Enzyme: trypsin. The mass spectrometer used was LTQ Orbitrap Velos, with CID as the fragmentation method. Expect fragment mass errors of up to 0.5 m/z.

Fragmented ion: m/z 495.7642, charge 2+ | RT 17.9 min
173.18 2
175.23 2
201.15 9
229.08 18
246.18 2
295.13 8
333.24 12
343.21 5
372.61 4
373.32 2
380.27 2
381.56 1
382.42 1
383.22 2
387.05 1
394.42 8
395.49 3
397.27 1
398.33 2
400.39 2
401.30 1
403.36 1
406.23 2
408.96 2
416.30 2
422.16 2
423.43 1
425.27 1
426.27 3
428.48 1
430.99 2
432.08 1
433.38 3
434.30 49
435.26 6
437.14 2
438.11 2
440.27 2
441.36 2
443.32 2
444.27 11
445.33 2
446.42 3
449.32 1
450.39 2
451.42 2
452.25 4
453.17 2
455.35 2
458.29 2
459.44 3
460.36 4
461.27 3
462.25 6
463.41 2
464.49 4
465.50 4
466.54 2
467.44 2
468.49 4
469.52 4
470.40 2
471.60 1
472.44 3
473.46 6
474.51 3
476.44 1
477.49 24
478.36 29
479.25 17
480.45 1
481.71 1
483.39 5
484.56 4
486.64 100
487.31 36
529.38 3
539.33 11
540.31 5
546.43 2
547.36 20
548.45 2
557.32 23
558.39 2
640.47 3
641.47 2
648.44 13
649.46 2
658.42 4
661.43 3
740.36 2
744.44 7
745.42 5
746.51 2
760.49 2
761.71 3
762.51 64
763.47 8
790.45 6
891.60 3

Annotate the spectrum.
175.23: y1; 201.15: a2; 229.08: b2; 333.24: y3; 343.21: b3; 426.27: b4-H2O; 434.30: y4; 435.26: y4+i; 444.27: b4; 445.33: b4+i; 486.64: precursor-H2O²⁺; 539.33: b5-H2O; 547.36: y5; 548.45: y5+i; 557.32: b5; 558.39: b5+i; 640.47: b6-H2O; 648.44: y6; 649.46: y6+i; 658.42: b6; 744.44: y7-H2O; 762.51: y7; 763.47: y7+i; 891.60: y8

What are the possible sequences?
VENTLTSAR
Conf.: near certain, 99%

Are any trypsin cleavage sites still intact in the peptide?
It has none.

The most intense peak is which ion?
m/z 486.64 corresponds to precursor-H2O²⁺, i.e. the whole peptide after loss of water.

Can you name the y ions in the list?
y1, y3, y4, y5, y6, y7 and y8.

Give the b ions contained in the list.
b2, b3, b4, b5 and b6.